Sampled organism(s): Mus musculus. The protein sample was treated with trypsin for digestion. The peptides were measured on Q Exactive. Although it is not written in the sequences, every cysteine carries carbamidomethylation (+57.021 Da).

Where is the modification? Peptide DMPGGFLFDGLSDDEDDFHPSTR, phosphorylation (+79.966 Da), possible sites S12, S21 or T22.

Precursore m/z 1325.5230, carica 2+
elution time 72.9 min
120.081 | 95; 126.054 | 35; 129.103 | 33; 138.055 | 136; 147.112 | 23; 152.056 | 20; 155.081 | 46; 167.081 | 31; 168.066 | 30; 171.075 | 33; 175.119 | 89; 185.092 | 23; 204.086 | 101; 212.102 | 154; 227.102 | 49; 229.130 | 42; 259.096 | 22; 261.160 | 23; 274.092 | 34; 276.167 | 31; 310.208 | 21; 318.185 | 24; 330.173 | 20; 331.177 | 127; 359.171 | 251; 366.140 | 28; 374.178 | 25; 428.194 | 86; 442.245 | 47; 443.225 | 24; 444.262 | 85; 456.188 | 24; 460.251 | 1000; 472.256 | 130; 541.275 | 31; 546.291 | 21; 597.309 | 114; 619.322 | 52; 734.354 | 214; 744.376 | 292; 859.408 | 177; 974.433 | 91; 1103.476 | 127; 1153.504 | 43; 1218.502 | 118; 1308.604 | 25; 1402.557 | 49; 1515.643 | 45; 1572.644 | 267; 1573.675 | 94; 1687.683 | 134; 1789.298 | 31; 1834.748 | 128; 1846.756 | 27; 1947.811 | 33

The modification is located at S12, i.e. DMPGGFLFDGLS[+79.9663]DDEDDFHPSTR. On the basis of y(4) at 460.251, y(6) at 744.376 and y(7) at 859.408, the site that fits is S12, not S21. Localization to S12 is in line with y(4) at 460.251, y(6) at 744.376 and y(7) at 859.408; localization to T22 is not.

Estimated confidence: 99%
Fragment annotation: 120.08 (immonium F), 155.08 (int PG), 167.08 (int PS-H2O), 175.12 (y(1)), 185.09 (int PS), 212.10 (int PGG), 261.16 (int FL), 276.17 (y(2)), 359.17 (int PGGF), 442.25 (y(4)-H2O), 443.23 (y(4)-NH3), 460.25 (y(4)), 472.26 (int PGGFL), 597.31 (y(5)), 619.32 (int PGGFLF), 744.38 (y(6)), 859.41 (y(7)), 974.43 (y(8)), 1103.48 (y(9)), 1153.50 (y(21)-H3PO4^2+), 1218.50 (y(10)), 1402.56 (y(12)-H3PO4), 1515.64 (y(13)-H3PO4), 1572.64 (y(14)-H3PO4), 1687.68 (y(15)-H3PO4), 1834.75 (y(16)-H3PO4)